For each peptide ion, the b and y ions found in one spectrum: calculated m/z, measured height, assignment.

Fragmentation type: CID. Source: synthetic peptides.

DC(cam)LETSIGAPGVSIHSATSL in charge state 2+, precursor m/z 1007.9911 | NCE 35
1. 389.149 : 1 b3
2. 391.219 : 1 y4
3. 478.251 : 1 y5
4. 486.261 : 2 y10++
5. 518.192 : 3 b4
6. 570.306 : 2 y12++
7. 615.310 : 6 y6
8. 619.239 : 2 b5
9. 655.359 : 3 y14++
10. 698.875 : 4 y15++
11. 706.271 : 3 b6
12. 728.394 : 3 y7
13. 749.399 : 4 y16++
14. 769.369 : 3 b15++
15. 812.885 : 4 b16++
16. 815.426 : 19 y8
17. 819.355 : 8 b7
18. 848.404 : 5 b17++
19. 870.462 : 7 y18++
20. 876.377 : 19 b8
21. 898.928 : 12 b18++
22. 914.494 : 7 y9
23. 942.444 : 60 b19++
24. 947.414 : 24 b9
25. 950.478 : 43 y19++
26. 971.516 : 13 y10
27. 1044.467 : 2 b10
28. 1068.568 : 100 y11
29. 1101.488 : 3 b11
30. 1139.605 : 15 y12
31. 1196.627 : 49 y13
32. 1200.557 : 13 b12
33. 1287.589 : 2 b13
34. 1309.711 : 8 y14
35. 1396.743 : 8 y15
36. 1400.673 : 3 b14
37. 1497.791 : 6 y16
38. 1537.732 : 1 b15
39. 1624.764 : 1 b16
40. 1626.833 : 2 y17
41. 1695.801 : 2 b17
42. 1739.917 : 1 y18
43. 1796.848 : 1 b18

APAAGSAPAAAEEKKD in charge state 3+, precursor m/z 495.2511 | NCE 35
1. 169.097 : 6 b2
2. 195.621 : 1 y3++
3. 240.134 : 8 b3
4. 260.142 : 1 y4++
5. 262.140 : 1 y2
6. 311.171 : 6 b4
7. 324.664 : 1 y5++
8. 360.182 : 2 y6++
9. 368.193 : 1 b5
10. 390.235 : 3 y3
11. 395.701 : 1 y7++
12. 431.219 : 1 y8++
13. 455.225 : 1 b6
14. 479.746 : 6 y9++
15. 515.264 : 4 y10++
16. 519.277 : 1 y4
17. 526.262 : 2 b7
18. 558.780 : 8 y11++
19. 587.291 : 45 y12++
20. 611.807 : 1 b14++
21. 622.810 : 28 y13++
22. 623.315 : 22 b8
23. 648.320 : 1 y5
24. 658.328 : 100 y14++
25. 675.854 : 3 b15++
26. 694.352 : 2 b9
27. 706.854 : 6 y15++
28. 719.357 : 2 y6
29. 765.389 : 2 b10
30. 790.394 : 1 y7
31. 836.426 : 1 b11
32. 861.431 : 1 y8
33. 958.484 : 2 y9
34. 965.469 : 1 b12
35. 1029.521 : 1 y10
36. 1094.511 : 1 b13
37. 1116.553 : 1 y11
38. 1173.575 : 1 y12
39. 1222.606 : 1 b14
40. 1244.612 : 1 y13

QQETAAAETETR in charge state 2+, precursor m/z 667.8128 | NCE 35
1. 257.124 : 3 b2
2. 276.167 : 12 y2
3. 386.167 : 3 b3
4. 389.190 : 1 y7++
5. 405.209 : 10 y3
6. 475.233 : 1 y9++
7. 487.215 : 2 b4
8. 506.257 : 51 y4
9. 539.754 : 7 y10++
10. 558.252 : 4 b5
11. 603.784 : 1 y11++
12. 629.289 : 4 b6
13. 635.299 : 61 y5
14. 700.326 : 3 b7
15. 706.337 : 93 y6
16. 777.374 : 100 y7
17. 829.369 : 4 b8
18. 848.411 : 37 y8
19. 930.416 : 1 b9
20. 949.458 : 24 y9
21. 1059.459 : 2 b10
22. 1078.501 : 21 y10
23. 1160.507 : 1 b11
24. 1206.560 : 1 y11